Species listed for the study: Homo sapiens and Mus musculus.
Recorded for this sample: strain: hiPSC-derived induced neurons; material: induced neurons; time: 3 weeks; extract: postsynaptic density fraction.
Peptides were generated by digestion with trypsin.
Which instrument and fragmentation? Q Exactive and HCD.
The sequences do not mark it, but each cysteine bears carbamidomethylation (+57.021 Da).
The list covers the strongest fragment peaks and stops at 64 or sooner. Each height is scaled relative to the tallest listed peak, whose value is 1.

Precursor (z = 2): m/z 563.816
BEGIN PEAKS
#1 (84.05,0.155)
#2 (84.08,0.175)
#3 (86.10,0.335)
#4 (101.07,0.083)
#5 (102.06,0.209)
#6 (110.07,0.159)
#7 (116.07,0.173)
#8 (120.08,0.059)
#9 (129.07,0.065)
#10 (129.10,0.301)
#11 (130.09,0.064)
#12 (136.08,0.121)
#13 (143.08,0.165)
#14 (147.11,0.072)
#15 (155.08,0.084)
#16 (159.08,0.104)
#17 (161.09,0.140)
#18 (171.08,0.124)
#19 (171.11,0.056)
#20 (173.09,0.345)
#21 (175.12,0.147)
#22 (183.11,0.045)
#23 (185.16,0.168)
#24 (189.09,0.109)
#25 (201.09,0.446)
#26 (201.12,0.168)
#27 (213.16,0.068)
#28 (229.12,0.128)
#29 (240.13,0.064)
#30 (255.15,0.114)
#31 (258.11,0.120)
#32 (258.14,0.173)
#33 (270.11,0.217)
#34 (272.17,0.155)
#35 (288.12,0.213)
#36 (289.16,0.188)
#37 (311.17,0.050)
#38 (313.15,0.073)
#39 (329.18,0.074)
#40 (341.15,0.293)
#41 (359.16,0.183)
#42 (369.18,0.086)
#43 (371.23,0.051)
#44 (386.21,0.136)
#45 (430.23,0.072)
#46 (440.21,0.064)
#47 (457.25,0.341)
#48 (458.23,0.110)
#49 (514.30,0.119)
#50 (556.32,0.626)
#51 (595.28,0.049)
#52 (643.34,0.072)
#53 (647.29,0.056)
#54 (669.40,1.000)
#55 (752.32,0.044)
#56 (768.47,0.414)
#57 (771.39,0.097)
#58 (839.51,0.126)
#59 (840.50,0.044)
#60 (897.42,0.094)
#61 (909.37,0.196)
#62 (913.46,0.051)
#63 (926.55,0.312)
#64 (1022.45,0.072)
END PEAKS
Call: AESAVIVANPR (0.99)
Modifications: none; Elemental formula: C48H83N15O16; Backbone bonds with an ion: 9 of 10; Residues the ladder does not order: A1-E2
What each peak is: y6 = 669.40, y5 = 556.32, b2 = 201.09, y7 = 768.47, a2 = 173.09, y4 = 457.25, L/I immonium = 86.10, y9 = 926.55, b4-H2O = 341.15, b3-H2O = 270.11, b3 = 288.12, E immonium = 102.06, b4 = 359.16, int. SAV = 258.14, int. VI-CO = 185.16, E-H2O immonium = 84.05, y2 = 272.17, y1 = 175.12, y3 = 386.21, y8 = 839.51, y2-NH3 = 255.15, b5 = 458.23, int. SA = 159.08, a5 = 430.23, int. VI = 213.16, int. SAV-H2O = 240.13, b5-H2O = 440.21, int. AV = 171.11, int. SAVI = 371.23